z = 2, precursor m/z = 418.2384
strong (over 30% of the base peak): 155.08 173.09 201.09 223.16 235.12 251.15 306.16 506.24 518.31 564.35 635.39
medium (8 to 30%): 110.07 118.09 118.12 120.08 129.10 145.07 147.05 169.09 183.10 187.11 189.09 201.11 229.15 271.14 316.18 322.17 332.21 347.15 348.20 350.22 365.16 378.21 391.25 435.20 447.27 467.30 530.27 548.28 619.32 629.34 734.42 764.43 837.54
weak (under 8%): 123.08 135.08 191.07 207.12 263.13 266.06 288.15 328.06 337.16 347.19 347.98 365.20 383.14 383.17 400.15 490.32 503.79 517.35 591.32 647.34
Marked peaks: y1 at 118.09 | y4 at 467.30 | y5 at 564.35 | y6 at 635.39 | y7 at 764.43 | b2 at 201.09 | b5 at 506.24 | b6 at 619.32 | a2 at 173.09 | a6 at 591.32 | int(APH) at 306.16 | int(PHI) at 348.20 | int(HIV) at 350.22 | int(EAPH) at 435.20 | int(PHIV) at 447.27 | imm. H at 110.07
Possible sequences:
- AEAPHIVV (prob. 0.99)
Mods: none
Monoisotopic mass: 834.4600 Da
Precursor error: +2.7 ppm
Share of listed intensity explained: 41%
Bonds covered: 7 of 7
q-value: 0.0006
Species: Homo sapiens
Precursor neutral mass: 834.462 Da

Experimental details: Sample: Homo sapiens. Sample conditions: material: primary tumor tissue (colon); clinical group: colorectal adenocarcinoma; extract: HLA class I peptides (W6/32 immunoprecipitation). Protease: none. The instrument used was Orbitrap Ascend.